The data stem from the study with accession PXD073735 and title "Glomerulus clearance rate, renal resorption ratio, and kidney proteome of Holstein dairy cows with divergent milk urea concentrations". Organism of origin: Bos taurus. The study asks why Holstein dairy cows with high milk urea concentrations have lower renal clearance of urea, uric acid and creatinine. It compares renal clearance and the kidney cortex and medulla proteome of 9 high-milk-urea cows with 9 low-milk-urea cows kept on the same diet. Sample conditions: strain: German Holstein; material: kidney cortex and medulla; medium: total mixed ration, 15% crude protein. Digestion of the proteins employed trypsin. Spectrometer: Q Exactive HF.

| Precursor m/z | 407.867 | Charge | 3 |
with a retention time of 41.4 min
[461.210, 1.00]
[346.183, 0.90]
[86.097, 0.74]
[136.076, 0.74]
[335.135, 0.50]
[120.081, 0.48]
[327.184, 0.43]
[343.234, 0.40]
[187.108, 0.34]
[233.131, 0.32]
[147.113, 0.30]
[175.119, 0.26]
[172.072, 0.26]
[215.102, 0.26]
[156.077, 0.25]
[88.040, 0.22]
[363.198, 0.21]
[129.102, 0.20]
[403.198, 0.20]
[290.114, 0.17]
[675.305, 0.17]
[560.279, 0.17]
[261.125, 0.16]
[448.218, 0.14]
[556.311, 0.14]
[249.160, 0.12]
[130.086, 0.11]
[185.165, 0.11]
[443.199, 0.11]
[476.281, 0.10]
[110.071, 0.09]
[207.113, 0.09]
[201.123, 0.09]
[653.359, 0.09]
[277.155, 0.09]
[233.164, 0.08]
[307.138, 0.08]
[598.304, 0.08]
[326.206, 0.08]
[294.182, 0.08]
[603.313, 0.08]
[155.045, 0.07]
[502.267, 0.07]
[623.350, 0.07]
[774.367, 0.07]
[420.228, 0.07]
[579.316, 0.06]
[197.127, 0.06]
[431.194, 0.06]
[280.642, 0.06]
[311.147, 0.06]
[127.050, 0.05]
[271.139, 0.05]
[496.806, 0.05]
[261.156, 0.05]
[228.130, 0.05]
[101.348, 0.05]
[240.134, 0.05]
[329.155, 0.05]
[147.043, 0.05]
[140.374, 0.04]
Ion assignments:
y1 175.119
y3 346.183
y4 461.210
y5 560.279
y5^2 280.642
y6 675.305
y7 774.367
b2 172.072
b3 335.135
b4 448.218
y3-NH3 329.155
y4-H2O 443.199
b2-NH3 155.045
b4-NH3 431.194
a3 307.138
internal-VD-CO 187.108
internal-VD 215.102
internal-YL-CO 249.160
internal-YL 277.155
imm. L/I 86.097
imm. D 88.040
imm. Y 136.076
Peptide call: GNYLVDVDGNR - almost certain
Theoretical neutral mass: 1220.5786 Da
Intensity explained: 55%
Bond coverage: 8 of 10
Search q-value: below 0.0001
From protein: 4-aminobutyrate aminotransferase, mitochondrial (ABAT, Q9BGI0)
Measured neutral mass: 1220.579 Da